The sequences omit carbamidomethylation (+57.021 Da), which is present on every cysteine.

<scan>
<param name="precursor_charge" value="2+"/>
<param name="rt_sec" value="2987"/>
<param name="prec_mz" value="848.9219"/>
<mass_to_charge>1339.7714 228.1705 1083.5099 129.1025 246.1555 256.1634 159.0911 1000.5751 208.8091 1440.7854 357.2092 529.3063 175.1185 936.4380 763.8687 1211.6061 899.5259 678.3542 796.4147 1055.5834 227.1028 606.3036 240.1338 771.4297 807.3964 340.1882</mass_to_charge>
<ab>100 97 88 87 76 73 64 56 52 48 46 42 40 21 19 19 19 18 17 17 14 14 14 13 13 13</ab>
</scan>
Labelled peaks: 175.1185 is y1 +R | 246.1555 is y2 +A | 678.3542 is y6 | 807.3964 is y7 +E | 936.4380 is y8 +E | 1083.5099 is y9 +F | 1211.6061 is y10 +K | 606.3036 is y10++ | 763.8687 is y12++ +WE | 159.0911 is immonium W
Potential peptides: {"AVWEKFEEFGLDAR": "99%"}
Mass error: +2.1 ppm; Explained intensity: 34%; Taxon: Amycolatopsis mediterranei; Observed mass: 1695.829 Da; Stretches of unproven order: A1-V2, W3-E4, F9-D12

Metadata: The sample originates from Amycolatopsis mediterranei S699. Sample details: material: cells. enzyme=trypsin. Analysis was carried out on Q Exactive.